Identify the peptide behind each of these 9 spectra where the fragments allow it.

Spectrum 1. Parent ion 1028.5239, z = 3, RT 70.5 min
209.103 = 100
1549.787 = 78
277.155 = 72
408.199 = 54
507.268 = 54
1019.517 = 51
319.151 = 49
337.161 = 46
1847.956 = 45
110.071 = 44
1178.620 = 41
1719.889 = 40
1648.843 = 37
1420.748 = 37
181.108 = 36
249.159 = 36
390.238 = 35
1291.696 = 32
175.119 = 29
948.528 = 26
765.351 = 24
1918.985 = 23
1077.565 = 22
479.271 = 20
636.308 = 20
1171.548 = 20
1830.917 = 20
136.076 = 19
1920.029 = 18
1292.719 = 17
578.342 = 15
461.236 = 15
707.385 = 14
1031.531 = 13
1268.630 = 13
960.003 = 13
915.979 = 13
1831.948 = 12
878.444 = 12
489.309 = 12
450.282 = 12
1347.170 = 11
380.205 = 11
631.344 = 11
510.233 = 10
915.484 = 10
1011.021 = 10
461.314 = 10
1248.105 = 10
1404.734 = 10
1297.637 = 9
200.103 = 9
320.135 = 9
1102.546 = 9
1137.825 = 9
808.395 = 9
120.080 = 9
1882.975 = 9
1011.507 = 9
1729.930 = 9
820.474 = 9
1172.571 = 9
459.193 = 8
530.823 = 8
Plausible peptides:
- QVQEMRQKHAQAVEELTEQLEQFKR | fairly confident, 90%
Elemental formula: C131H215N41O43S
Matched intensity: 58%
Cleavages seen: 15 of 24
Protein's organism: Homo sapiens
Residues whose order the peaks leave open: Q1-H9, F23-K24
Fragment matches: 110.07 imm. H, 120.08 imm. F, 175.12 y1, 181.11 int(HA-28), 200.10 int(AQ), 209.10 int(HA), 337.16 int(HAQ), 408.20 int(HAQA), 450.28 y3, 578.34 y4, 707.39 y5, 820.47 y6, 915.48 y15-18(2+), 915.98 y15-17(2+), 948.53 y7, 960.00 y16(2+), 1011.51 b8-17, 1019.52 y17-18(2+), 1077.57 y8, 1178.62 y9, 1291.70 y10, 1420.75 y11, 1549.79 y12, 1648.84 y13, 1719.89 y14, 1830.92 y15-17, 1847.96 y15, 1918.99 y16

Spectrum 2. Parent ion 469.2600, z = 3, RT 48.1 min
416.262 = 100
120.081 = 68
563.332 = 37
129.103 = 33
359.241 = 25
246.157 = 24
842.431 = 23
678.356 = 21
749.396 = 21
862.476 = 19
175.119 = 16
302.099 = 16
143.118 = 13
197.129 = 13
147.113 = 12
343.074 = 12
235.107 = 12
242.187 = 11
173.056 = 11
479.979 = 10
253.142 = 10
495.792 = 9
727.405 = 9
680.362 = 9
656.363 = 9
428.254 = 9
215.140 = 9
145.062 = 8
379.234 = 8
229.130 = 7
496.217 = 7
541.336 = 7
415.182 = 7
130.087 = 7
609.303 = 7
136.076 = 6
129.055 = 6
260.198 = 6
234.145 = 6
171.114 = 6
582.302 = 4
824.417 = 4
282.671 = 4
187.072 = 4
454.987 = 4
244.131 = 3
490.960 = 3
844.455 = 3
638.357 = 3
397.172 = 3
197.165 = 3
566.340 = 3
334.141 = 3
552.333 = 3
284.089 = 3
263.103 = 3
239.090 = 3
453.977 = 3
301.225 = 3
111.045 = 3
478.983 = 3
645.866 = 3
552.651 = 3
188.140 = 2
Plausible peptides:
- (carb)-LVC(cam)KIADFGLAR | confident, 99%
Elemental formula: C62H104N18O17S
Matched intensity: 61%
Cleavages seen: 9 of 11
Residues whose order the peaks leave open: L1-C3
Fragment matches: 120.08 imm. F, 129.10 a1, 143.12 int(GL-28), 171.11 int(GL), 175.12 y1, 187.07 int(AD), 229.13 y2-17, 235.11 int(DF-28), 242.19 int(KI), 246.16 y2, 263.10 int(DF), 334.14 int(ADF), 359.24 y3, 416.26 y4, 428.25 int(KIAD), 495.79 y9(2+), 563.33 y5, 678.36 y6, 749.40 y7, 862.48 y8

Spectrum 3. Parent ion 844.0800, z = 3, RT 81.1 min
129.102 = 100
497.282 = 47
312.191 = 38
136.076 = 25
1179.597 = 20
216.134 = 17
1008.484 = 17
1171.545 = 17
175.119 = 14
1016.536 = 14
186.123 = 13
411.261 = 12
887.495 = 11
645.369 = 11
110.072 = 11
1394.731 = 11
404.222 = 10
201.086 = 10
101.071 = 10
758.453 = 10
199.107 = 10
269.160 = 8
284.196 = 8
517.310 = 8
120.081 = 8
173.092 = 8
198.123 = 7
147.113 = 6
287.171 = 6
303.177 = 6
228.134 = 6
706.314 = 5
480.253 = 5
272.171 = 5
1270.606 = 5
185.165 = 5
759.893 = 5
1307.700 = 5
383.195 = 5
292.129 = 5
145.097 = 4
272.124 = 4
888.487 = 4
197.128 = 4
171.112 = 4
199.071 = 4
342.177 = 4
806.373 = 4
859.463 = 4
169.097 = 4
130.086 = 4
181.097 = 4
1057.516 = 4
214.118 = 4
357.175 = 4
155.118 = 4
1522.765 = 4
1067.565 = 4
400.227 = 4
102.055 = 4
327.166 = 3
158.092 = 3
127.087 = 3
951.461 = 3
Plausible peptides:
- RAEAESWYQ(deam)TKYEELQITAGR | leaning, 70%
- RAEAESWYQTKYEELQITAGR picked at isotope +1 | doubtful, 30%
Protein's organism: Homo sapiens
Fragment matches for the first candidate: 101.07 imm. Q, 102.06 imm. E, 136.08 imm. Y, 158.09 y1-17, 175.12 y1, 272.12 int(AEA), 303.18 y3, 404.22 y4, 517.31 y5, 645.37 y6, 758.45 y7, 887.50 y8, 1016.54 y9, 1179.60 y10, 1307.70 y11

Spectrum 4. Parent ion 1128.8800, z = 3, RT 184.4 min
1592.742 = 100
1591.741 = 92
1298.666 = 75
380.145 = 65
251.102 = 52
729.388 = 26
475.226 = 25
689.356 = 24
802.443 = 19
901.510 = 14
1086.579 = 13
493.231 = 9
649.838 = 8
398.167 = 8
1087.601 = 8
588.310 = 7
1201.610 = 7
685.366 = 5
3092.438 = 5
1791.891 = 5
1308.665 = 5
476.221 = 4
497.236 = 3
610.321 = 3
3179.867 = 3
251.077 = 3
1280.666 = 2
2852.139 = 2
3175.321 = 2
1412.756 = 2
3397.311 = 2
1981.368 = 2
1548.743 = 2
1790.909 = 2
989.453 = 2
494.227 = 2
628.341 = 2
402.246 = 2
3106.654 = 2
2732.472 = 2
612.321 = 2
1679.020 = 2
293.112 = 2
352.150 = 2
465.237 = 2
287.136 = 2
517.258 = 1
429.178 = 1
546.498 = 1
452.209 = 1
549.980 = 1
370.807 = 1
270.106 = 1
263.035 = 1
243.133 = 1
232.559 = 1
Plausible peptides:
- EQEM(ox)ATVASSSSLEKSYELPDGQVITIGNER | fairly confident, 90%
Elemental formula: C141H230N38O56S
Matched intensity: 45%
Cleavages seen: 9 of 30
Protein's organism: Homo sapiens
Residues whose order the peaks leave open: E1-K15, S16-L19, G22-Q23, G28-R31
Fragment matches: 270.11 int(PDG), 287.14 y2-17, 380.15 int(SYE), 398.17 int(PDGQ), 475.23 y4, 493.23 int(SYEL), 497.24 int(PDGQV), 588.31 y5, 610.32 int(PDGQVI), 649.84 y12(2+), 689.36 y6, 802.44 y7, 901.51 y8, 1086.58 y10, 1201.61 y11, 1280.67 y12-18, 1298.67 y12, 1790.91 y16

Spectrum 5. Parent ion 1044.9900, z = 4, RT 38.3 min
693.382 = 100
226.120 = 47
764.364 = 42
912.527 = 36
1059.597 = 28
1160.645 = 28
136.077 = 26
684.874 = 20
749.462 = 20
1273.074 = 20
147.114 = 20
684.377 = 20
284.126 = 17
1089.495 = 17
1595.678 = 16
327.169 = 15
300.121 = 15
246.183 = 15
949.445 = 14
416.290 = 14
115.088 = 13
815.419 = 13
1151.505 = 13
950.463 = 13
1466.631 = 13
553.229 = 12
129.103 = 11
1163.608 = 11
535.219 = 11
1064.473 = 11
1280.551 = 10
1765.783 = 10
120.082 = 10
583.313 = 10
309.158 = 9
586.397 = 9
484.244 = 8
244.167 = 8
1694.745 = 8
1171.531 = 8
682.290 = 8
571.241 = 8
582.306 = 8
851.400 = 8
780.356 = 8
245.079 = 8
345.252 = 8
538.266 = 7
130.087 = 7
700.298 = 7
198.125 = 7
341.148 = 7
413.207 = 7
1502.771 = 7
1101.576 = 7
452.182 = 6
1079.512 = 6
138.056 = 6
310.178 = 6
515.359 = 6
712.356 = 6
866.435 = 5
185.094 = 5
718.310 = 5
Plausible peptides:
- EMTKNQVSLTC(cam)LVKGFYPSDIAVEWESN(deam)GQPENNYK | fairly confident, 90%
Elemental formula: C183H278N46O62S2
Matched intensity: 34%
Cleavages seen: 14 of 35
Protein's organism: Homo sapiens
Residues whose order the peaks leave open: E1-K14, G15-Y17, P18-I21, G29-Q30, P31-E32
Fragment matches: 120.08 imm. F, 129.10 y1-18, 130.09 y1-17, 136.08 imm. Y, 147.11 y1, 300.12 int(PSD), 310.18 y2, 341.15 int(PEN), 413.21 int(PSDI), 484.24 int(PSDIA), 538.27 y4, 583.31 int(PSDIAV), 764.36 y6, 949.45 y8, 1064.47 y9, 1089.50 y19(2+), 1151.51 y10, 1273.07 y22(2+), 1280.55 y11, 1466.63 y12, 1595.68 y13, 1694.75 y14, 1765.78 y15

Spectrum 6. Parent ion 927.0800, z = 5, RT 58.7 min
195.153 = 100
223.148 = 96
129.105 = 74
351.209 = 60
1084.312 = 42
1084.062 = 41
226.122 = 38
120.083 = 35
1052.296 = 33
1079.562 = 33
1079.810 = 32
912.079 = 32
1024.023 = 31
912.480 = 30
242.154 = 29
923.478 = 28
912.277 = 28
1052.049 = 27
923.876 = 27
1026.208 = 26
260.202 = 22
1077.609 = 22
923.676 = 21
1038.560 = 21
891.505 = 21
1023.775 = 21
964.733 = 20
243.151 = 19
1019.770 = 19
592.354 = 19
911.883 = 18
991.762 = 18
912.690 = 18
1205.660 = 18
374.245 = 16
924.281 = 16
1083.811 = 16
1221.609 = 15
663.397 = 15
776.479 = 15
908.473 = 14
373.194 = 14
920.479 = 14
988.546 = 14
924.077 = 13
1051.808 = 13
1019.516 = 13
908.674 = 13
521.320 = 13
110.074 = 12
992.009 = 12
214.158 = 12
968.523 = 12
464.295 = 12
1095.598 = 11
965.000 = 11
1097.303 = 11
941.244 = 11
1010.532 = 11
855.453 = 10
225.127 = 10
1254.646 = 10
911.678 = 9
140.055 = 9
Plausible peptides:
- KLQIQC(cam)VVEDDKVGTDLLEEEITKFEEHVQSVDIAAFNKI picked at isotope +1 | doubtful, 20%
- KLQIQ(deam)C(cam)VVEDDKVGTDLLEEEITKFEEHVQSVDIAAFNKI | doubtful, 15%
- KLQ(deam)IQC(cam)VVEDDKVGTDLLEEEITKFEEHVQSVDIAAFNKI | doubtful, 15%
Fragment matches for the first candidate: 110.07 imm. H, 120.08 imm. F, 260.20 y2, 374.25 y3, 521.32 y4, 592.35 y5, 663.40 y6, 776.48 y7, 891.51 y8, 923.48 prec-17(5+), 923.68 prec-17(5+) iso1, 923.88 prec-17(5+) iso2, 924.08 prec-17(5+) iso3, 1038.56 y18(2+), 1077.61 y10, 1084.06 b19-17(2+), 1205.66 y11, 1221.61 b21(2+)

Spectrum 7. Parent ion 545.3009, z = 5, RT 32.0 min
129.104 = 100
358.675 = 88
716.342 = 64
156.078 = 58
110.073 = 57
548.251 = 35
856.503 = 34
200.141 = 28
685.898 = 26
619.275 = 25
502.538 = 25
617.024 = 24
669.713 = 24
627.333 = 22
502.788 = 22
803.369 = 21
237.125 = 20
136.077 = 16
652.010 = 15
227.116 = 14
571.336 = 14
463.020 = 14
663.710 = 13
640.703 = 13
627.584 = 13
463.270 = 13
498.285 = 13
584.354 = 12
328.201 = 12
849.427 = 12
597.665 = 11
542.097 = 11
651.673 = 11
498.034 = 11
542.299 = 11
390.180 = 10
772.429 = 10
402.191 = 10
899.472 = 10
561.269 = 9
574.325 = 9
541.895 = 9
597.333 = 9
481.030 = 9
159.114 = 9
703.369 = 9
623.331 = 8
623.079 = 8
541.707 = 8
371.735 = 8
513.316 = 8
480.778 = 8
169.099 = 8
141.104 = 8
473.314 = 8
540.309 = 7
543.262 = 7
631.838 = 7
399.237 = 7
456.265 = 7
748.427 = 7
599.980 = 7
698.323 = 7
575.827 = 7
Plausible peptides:
- AKKAGKSVGVVTTTRVQHASPAGTYAH | fairly confident, 90%
Elemental formula: C118H196N38O36
Matched intensity: 55%
Cleavages seen: 12 of 26
Protein's organism: Homo sapiens
Residues whose order the peaks leave open: A1-K2, K3-V8, G9-V11, T12-Q17, G23-T24
Fragment matches: 110.07 imm. H, 136.08 imm. Y, 141.10 int(PA-28), 156.08 y1, 169.10 int(PA), 200.14 b2, 227.12 y2, 358.68 y7(2+), 390.18 y3, 402.19 y8(2+), 541.71 prec-18(5+), 541.90 prec-17(5+), 542.10 prec-17(5+) iso1, 542.30 prec-17(5+) iso2, 548.25 y5, 561.27 y11-18(2+), 617.02 b18(3+), 619.28 y6, 640.70 b19(3+), 651.67 y19(3+), 652.01 y19(3+) iso1, 669.71 b20(3+), 698.32 y7-18, 716.34 y7, 803.37 y8, 849.43 y16(2+), 856.50 b17(2+)

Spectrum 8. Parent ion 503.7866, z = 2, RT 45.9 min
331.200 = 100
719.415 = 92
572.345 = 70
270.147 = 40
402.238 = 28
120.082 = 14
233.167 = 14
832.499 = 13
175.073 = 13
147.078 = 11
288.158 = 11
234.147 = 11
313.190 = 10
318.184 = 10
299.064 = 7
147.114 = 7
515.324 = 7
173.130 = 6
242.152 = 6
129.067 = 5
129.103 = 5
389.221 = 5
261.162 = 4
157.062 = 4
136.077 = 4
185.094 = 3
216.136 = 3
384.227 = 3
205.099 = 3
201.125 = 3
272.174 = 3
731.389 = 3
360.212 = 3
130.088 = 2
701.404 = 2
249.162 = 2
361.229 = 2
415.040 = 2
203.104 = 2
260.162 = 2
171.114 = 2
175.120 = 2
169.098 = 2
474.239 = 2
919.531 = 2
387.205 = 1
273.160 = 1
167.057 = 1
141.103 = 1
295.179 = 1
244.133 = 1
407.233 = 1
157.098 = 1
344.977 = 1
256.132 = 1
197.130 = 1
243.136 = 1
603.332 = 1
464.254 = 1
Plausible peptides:
- SSIFGLAPSK | confident, 99%
Elemental formula: C46H75N11O14
Matched intensity: 92%
Cleavages seen: 9 of 9
Protein's organism: Homo sapiens
Residues whose order the peaks leave open: none
Fragment matches: 120.08 imm. F, 129.10 y1-18, 130.09 y1-17, 141.10 int(AP-28), 147.08 a2, 147.11 y1, 157.06 b2-18, 157.10 int(PS-28), 169.10 int(AP), 171.11 int(GL), 173.13 int(SI-28), 175.07 b2, 185.09 int(PS), 201.13 int(SI), 205.10 int(FG), 216.14 y2-18, 233.17 int(IF-28), 234.15 y2, 242.15 int(GLA), 249.16 y5-18(2+), 256.13 int(APS), 260.16 a3, 261.16 int(IF), 270.15 b3-18, 288.16 b3, 313.19 y3-18, 318.18 int(IFG), 331.20 y3, 360.21 y7(2+), 384.23 y4-18, 389.22 int(FGLA), 402.24 y4, 474.24 b5-18, 515.32 y5, 572.35 y6, 701.40 y7-18, 719.42 y7, 832.50 y8, 919.53 y9

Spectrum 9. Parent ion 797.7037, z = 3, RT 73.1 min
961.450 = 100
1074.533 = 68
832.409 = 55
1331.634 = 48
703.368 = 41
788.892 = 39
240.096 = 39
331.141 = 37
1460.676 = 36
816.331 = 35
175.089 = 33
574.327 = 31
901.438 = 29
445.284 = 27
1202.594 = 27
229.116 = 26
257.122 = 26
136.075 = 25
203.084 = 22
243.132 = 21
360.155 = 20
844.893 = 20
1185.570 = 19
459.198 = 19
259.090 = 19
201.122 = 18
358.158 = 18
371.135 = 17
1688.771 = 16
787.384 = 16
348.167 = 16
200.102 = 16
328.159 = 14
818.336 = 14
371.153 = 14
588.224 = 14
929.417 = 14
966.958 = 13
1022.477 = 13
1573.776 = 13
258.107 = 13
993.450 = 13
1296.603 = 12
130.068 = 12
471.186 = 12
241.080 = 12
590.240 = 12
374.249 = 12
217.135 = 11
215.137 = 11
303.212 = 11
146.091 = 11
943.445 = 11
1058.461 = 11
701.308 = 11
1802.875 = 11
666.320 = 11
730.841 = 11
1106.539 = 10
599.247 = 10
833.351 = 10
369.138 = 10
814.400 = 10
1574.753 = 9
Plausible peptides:
- MAQQMLDLEEQLEEEEAARQ | fairly confident, 90%
Elemental formula: C97H159N27O39S2
Matched intensity: 42%
Cleavages seen: 12 of 19
Protein's organism: Homo sapiens
Residues whose order the peaks leave open: M1-A2, E15-Q20
Fragment matches: 175.09 a2, 203.08 b2, 331.14 b3, 459.20 b4, 590.24 b5, 666.32 y11(2+), 730.84 y12(2+), 787.38 y13(2+), 844.89 y14(2+), 901.44 y15(2+), 961.45 y8, 966.96 y16(2+), 1022.48 y17-17(2+), 1074.53 y9, 1185.57 y10-17, 1202.59 y10, 1331.63 y11, 1460.68 y12, 1573.78 y13, 1688.77 b14

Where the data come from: Source organism: Homo sapiens. Fragment ions were generated by HCD.